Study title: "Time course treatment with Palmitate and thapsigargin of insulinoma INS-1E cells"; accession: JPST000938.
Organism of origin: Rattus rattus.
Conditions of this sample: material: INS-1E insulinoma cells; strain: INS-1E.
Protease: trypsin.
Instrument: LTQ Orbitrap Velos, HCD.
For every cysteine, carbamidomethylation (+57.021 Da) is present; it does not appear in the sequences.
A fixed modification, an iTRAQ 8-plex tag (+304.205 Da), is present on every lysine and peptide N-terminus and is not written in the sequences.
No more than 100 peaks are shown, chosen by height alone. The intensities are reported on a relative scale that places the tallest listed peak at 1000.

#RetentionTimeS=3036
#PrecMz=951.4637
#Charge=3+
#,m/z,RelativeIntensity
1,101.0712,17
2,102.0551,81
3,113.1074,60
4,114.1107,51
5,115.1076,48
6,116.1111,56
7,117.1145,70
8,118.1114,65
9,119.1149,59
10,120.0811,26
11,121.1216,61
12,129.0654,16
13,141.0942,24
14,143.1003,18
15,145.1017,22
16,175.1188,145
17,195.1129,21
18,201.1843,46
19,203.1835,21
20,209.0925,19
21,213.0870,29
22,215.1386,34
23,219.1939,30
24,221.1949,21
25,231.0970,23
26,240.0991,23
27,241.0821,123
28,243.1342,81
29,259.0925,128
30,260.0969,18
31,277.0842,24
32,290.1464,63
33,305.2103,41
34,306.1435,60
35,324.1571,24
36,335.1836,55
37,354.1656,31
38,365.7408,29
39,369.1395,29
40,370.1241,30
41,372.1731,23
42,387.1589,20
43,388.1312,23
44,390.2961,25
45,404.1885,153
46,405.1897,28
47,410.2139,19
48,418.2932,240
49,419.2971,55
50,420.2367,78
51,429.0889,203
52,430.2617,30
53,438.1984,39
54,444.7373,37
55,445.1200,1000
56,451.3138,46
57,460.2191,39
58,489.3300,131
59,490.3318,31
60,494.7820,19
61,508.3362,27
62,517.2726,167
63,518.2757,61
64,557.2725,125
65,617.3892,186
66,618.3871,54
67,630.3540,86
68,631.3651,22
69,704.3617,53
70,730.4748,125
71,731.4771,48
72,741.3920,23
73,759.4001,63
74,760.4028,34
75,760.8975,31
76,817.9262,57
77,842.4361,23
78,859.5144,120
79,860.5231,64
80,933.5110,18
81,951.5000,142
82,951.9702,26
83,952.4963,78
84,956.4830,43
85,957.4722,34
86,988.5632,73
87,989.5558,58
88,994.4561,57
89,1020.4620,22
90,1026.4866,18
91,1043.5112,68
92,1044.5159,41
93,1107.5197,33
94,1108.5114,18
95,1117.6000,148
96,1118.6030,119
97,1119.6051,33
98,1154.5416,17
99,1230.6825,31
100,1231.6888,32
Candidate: IAQLEEELEEEQSNM[+15.9949]ELLNDR (0.99)
Precursor mass error: -0.3 ppm; Share of listed intensity explained: 53%; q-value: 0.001; Precursor neutral mass: 2851.369 Da
Explained peaks:
418.2932 b_1
617.3892 b_3
517.2726 y_4
404.1885 y_3
1117.6000 b_7
175.1188 y_1
489.3300 b_2
730.4748 b_4
859.5144 b_5
1118.6030 b_7 isotope
630.3540 y_5
102.0551 E immonium
988.5632 b_6
117.1145 reporter ion
1043.5112 y_9-CH4SO
118.1114 reporter ion
860.5231 b_5 isotope
759.4001 y_6
290.1464 y_2
121.1216 reporter ion
518.2757 y_4 isotope
113.1074 reporter ion
119.1149 reporter ion
989.5558 b_6 isotope
116.1111 reporter ion
419.2971 b_1 isotope
618.3871 b_3 isotope
114.1107 reporter ion
731.4771 b_4 isotope
115.1076 reporter ion
956.4830 y_8-CH4SO
1044.5159 y_9-CH4SO isotope
305.2103 cleaved tag
957.4722 y_8-CH4SO isotope
760.4028 y_6 isotope
1119.6051 b_7 2nd isotope
1107.5197 y_9
1231.6888 b_8 isotope
1230.6825 b_8
354.1656 LEE-H2O internal
490.3318 b_2 isotope
370.1241 EEE-H2O internal
405.1897 y_3 isotope
390.2961 a_1
388.1312 EEE internal
372.1731 LEE internal
842.4361 y_7-CH4SO
741.3920 y_6-H2O
1020.4620 y_8
631.3651 y_5 isotope
387.1589 y_3-NH3
1108.5114 y_9 isotope
101.0712 Q immonium